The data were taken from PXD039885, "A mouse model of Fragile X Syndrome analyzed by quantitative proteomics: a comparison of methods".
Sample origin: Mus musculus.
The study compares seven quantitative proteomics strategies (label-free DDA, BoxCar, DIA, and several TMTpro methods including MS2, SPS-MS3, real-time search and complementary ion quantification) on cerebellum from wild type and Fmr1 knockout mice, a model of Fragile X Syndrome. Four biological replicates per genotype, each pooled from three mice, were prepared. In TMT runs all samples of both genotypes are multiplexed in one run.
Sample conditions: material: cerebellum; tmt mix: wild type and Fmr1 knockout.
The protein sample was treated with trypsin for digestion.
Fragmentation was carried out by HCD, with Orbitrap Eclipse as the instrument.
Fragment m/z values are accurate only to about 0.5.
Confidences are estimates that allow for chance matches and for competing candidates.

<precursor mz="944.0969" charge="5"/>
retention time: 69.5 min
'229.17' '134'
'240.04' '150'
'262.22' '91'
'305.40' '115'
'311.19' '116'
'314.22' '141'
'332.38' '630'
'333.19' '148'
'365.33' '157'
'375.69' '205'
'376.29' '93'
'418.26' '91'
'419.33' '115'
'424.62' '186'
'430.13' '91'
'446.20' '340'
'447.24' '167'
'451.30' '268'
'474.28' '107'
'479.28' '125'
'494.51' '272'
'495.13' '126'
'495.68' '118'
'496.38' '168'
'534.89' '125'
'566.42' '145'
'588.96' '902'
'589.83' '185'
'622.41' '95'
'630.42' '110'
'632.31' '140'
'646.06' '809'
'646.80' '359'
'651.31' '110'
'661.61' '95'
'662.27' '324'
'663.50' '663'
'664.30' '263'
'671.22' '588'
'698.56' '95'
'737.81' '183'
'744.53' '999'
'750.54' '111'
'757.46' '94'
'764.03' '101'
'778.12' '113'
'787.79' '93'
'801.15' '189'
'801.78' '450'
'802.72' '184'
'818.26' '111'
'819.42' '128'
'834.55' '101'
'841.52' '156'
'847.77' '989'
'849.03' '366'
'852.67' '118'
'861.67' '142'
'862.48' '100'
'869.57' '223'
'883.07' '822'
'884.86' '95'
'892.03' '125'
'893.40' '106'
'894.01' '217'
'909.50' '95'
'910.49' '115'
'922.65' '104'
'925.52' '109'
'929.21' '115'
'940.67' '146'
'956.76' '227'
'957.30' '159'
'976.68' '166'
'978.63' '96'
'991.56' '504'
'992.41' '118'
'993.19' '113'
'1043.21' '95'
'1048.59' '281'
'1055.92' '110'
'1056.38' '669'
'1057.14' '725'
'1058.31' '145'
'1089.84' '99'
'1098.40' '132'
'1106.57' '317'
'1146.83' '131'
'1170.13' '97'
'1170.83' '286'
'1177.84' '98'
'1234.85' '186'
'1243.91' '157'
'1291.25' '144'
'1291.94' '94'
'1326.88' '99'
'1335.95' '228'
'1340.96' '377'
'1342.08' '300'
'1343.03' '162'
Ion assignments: 451.30 y1 +K[TMTpro], 566.42 y2 +D, 663.50 y3 +P, 332.38 y3++, 750.54 y4 +S, 847.77 y5 +P, 976.68 y6 +E, 1089.84 y7 +I, 1146.83 y8 +G, 1243.91 y9 +P, 1340.96 y10 +P, 671.22 y10++, 418.26 b1 +[TMTpro]-L, 630.42 b3 +VL, 744.53 b4 +N, 588.96 b5++ +K[TMTpro], 646.06 b6++ +N, 801.15 b9++ +PVN, 991.56 b12++ +YFA, 1056.38 b13++ +E, 1342.08 y10 13C
Sequence: [TMTpro]-LVLNK[TMTpro]NPVNYFAEVEQM[Oxidation]AFDPSNMPPGIEPSPDK[TMTpro]
Certainty: 75%
Also possible: [TMTpro]-LVLNK[TMTpro]NPVNYFAEVEQMAFDPSNM[Oxidation]PPGIEPSPDK[TMTpro], 20%
From protein: Catalase (Cat, P24270)
Residues: 316-349
Taxon: Mus musculus